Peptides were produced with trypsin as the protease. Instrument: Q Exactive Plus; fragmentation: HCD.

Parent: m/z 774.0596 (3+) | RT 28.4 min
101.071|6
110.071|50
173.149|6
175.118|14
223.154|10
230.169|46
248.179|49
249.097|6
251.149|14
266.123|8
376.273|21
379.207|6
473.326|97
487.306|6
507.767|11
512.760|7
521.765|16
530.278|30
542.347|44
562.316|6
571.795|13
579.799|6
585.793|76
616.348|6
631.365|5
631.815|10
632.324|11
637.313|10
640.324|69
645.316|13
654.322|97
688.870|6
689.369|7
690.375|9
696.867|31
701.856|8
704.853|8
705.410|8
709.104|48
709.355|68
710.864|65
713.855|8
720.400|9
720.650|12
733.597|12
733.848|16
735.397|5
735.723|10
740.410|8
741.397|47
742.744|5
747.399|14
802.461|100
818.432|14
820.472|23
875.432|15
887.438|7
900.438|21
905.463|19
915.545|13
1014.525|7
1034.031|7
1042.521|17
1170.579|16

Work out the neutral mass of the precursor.
The calculation (m/z − 1.00728) × 3 returns 2319.157 Da.

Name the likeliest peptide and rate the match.
[TMT6plex]-NAFQQSHQHLPYS[Phospho]PK[TMT6plex]
Certainty: 99%
Close rivals: none in contention

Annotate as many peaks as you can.
376.27 y1; 473.33 y2; 640.32 y3; 900.44 y5; 562.32 b3; 690.38 b4; 818.43 b5; 905.46 b6; 1042.52 b7; 521.77 b7(2+); 1170.58 b8; 585.79 b8(2+); 654.32 b9(2+); 710.86 b10(2+); 542.35 y3-H3PO4; 705.41 y4-H3PO4; 802.46 y5-H3PO4; 915.55 y6-H3PO4; 512.76 b7-H2O(2+); 645.32 b9-H2O(2+); 701.86 b10-H2O(2+); 875.43 b13-H3PO4(2+); 1014.53 a7; 741.40 p-H3PO4(3+); 223.15 internal HL-CO; 251.15 internal HL; 266.12 internal HQ; 379.21 internal QHL; 101.07 immonium Q; 110.07 immonium H; 230.17 cleaved tag

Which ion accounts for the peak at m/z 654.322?
At m/z 654.322 the ion is b9(2+), which denotes the first 9 residues (NAFQQSHQH), charge 2+.

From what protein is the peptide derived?
Mitotic interactor and substrate of PLK1 isoform X1 (misp, A0A0R4IHS7), residues 341 to 355.